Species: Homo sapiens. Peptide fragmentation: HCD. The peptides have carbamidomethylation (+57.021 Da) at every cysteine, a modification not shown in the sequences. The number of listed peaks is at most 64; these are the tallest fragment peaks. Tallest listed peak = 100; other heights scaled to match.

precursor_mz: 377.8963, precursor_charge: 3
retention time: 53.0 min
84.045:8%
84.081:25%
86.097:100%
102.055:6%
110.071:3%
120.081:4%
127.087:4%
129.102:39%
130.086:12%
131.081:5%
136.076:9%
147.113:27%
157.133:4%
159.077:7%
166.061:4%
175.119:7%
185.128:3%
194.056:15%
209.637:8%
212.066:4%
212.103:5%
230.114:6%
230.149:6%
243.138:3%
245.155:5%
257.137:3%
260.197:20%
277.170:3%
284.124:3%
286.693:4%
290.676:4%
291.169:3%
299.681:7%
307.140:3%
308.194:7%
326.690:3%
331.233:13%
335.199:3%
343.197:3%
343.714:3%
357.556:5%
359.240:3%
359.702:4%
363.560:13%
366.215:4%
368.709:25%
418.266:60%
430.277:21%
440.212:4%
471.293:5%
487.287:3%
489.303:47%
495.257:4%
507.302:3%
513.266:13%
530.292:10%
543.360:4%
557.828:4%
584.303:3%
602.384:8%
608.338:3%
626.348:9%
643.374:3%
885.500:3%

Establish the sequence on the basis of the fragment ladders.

Precursor at m/z 377.8963 and 3+, hence neutral mass 1130.667 Da.

In the y series, reading runs from the C-terminus and begins at water plus a proton (19.018):
y1 147.113: +128.095 = K
y2 260.197: +113.084 = L/I
y3 331.233: +71.036 = A
y4 418.266: +87.033 = S
y5 489.303: +71.037 = A
y6 602.384: +113.081 = L/I
Step from the final y ion to the whole peptide (MH+): 529.29 = a stretch that the mass alone does not identify

b ions: N-terminus first, starting mass one proton (1.007):
b? 530.292: +529.285 = a stretch that the mass alone does not identify
b? 643.374: +113.082 = L/I

Together the steps give [529.285]LASALK, with each open stretch written as its mass. L stands for leucine or isoleucine, which have the same mass.

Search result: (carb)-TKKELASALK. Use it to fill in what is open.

529.285 Da is (carb)-TKKE, whose residues add up to 529.286.
The peptide's calculated mass is 1130.666 Da.

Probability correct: 0.90
Also possible: TKK(carb)ELASALK, 0.05
Fragment annotation (best match):
m/z 84.045: E-H2O immonium
m/z 84.081: K-NH3 immonium
m/z 86.097: L/I immonium
m/z 102.055: E immonium
m/z 129.102: y1-H2O
m/z 130.086: y1-NH3
m/z 131.081: int(AS-CO)
m/z 147.113: y1
m/z 157.133: int(LA-CO)
m/z 159.077: int(AS)
m/z 185.128: int(LA)
m/z 209.637: y4++
m/z 212.103: int(ASA-H2O)
m/z 230.114: int(ASA)
m/z 245.155: y5++
m/z 257.137: b4-NH3++
m/z 260.197: y2
m/z 331.233: y3
m/z 343.197: int(LASA)
m/z 366.215: y7++
m/z 418.266: y4
m/z 471.293: y5-H2O
m/z 489.303: y5
m/z 513.266: b4-NH3
m/z 530.292: b4
m/z 602.384: y6
m/z 626.348: b5-NH3
m/z 643.374: b5